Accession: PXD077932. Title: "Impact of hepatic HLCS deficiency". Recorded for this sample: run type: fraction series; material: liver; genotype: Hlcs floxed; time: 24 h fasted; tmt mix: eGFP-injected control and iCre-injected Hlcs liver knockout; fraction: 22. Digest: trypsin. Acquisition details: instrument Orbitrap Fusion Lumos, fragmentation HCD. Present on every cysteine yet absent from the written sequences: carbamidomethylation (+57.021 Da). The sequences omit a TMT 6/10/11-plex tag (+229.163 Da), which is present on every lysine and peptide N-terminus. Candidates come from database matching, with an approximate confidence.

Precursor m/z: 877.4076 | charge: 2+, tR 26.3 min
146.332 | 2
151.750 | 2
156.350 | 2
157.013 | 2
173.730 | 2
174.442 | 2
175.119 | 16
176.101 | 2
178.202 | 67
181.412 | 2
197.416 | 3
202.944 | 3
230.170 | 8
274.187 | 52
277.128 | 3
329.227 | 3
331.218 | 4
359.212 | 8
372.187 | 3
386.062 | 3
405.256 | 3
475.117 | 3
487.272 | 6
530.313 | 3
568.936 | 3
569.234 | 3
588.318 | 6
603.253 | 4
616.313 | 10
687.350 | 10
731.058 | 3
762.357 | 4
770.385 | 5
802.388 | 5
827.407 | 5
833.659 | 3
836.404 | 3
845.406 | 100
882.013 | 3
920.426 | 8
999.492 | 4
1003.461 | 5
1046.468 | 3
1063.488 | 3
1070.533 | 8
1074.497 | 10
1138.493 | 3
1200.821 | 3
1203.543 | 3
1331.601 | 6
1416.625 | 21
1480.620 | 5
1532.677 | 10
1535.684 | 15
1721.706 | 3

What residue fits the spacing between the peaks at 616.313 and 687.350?
The match is alanine (A): gap 71.037, residue mass 71.037.

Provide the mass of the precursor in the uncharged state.
1752.801 Da, from (m/z − 1.00728) × 2.

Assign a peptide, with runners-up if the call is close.
EQEAM(ox)GTAACADVR (very strong)

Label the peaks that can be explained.
175.119  y(1)
274.187  y(2)
762.357  y(7)
920.426  y(9)
1138.493  y(11)
359.212  b(1)
487.272  b(2)
616.313  b(3)
687.350  b(4)
1063.488  b(8)
1480.620  b(12)
372.187  y(3)-NH3
603.253  y(5)-NH3
1003.461  y(10)-CH4SO
1074.497  y(11)-CH4SO
1203.543  y(12)-CH4SO
1331.601  y(13)-CH4SO
770.385  b(5)-CH4SO
827.407  b(6)-CH4SO
999.492  b(8)-CH4SO
1046.468  b(8)-NH3
1070.533  b(9)-CH4SO
1416.625  b(12)-CH4SO
331.218  a(1)
588.318  a(3)
845.406  prec-CH4SO^2+
230.170  whole tag

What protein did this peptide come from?
Vacuolar protein sorting-associated protein 52 homolog (Vps52, Q8C754), residues 211 to 224.

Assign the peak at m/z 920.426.
Ion: y(9). m/z: 920.426. Corresponds to the last 9 residues (GTAACADVR), charge 1+.

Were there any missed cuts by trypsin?
Missed sites: 0.